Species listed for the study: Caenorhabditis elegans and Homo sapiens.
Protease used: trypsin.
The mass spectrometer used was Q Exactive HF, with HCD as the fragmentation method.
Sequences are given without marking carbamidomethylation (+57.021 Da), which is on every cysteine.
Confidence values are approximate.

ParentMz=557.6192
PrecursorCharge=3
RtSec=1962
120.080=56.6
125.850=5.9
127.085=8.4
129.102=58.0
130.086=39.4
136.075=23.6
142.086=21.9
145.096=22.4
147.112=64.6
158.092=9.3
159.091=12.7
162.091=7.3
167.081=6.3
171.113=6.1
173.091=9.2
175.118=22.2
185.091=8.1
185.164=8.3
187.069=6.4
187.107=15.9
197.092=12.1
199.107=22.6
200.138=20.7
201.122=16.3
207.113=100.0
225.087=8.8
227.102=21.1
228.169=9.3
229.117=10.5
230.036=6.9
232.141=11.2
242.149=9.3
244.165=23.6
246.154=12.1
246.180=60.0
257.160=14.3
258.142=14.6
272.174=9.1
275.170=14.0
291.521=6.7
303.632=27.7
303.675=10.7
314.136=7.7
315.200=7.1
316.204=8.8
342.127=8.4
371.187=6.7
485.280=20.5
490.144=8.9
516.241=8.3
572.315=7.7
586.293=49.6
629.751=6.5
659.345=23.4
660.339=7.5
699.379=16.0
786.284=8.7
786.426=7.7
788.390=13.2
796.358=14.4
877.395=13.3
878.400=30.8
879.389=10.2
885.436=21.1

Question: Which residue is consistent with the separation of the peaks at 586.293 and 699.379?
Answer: That is a gap of 113.086, so it matches leucine or isoleucine (L/I) (residue mass 113.084).

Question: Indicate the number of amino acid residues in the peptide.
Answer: 16 residues in total.

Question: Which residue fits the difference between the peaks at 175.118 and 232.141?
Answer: Delta = 57.023; match: glycine (G) (residue mass 57.021).

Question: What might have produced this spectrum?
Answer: RVTNDISPESSPGVGR - very strong, 99%

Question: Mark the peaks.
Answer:
- 175.118: y1 +R
- 232.141: y2 +G
- 485.280: y5 +PGV
- 572.315: y6 +S
- 659.345: y7 +S
- 788.390: y8 +E
- 885.436: y9 +P
- 586.293: b5
- 699.379: b6 +I
- 158.092: y1-NH3
- 120.080: b2-NH3 2+
- 314.136: SPE internal

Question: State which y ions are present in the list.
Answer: y1, y2, y5, y6, y7, y8 and y9.